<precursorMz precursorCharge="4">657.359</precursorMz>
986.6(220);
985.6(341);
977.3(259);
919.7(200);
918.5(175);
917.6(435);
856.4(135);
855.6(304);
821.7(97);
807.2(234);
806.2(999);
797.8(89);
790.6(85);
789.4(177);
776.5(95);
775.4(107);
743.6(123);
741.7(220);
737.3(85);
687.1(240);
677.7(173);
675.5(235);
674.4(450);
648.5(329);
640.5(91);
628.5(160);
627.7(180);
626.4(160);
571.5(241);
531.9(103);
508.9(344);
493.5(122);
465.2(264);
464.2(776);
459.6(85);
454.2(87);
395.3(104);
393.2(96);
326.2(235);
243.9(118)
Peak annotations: 775.4 (y6), 985.6 (y8), 493.5 (y8^2+), 677.7 (y11^2+), 741.7 (y12^2+), 806.2 (y13^2+), 855.6 (y14^2+), 919.7 (y15^2+), 977.3 (y16^2+), 393.2 (b4), 464.2 (b5), 674.4 (b7), 789.4 (b8), 395.3 (b8^2+), 917.6 (b9), 459.6 (b9^2+), 508.9 (b10^2+), 687.1 (b13^2+), 743.6 (b14^2+), 821.7 (b15^2+), 571.5 (y4 or y9^2+), 465.2 (b5 iso1), 675.5 (b7 iso1), 918.5 (b9 iso1), 986.6 (y8 iso1)
Possible sequences:
1. HLAAAPIDQVEQVLRPLGFWHTK (prob. 90%)
Modified residues: none | Molecular formula: C122H188N34O31 | Calculated monoisotopic mass: 2625.4180 Da | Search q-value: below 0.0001 | Protein's organism: Cutibacterium granulosum | Measured neutral mass: 2625.407 Da

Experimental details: Derived from Cutibacterium granulosum DSM 20700. The digest was prepared with trypsin. MS2 spectra: CID, acquired on Orbitrap Fusion Lumos. Fragments were measured at unit resolution, so match them within 0.5 m/z.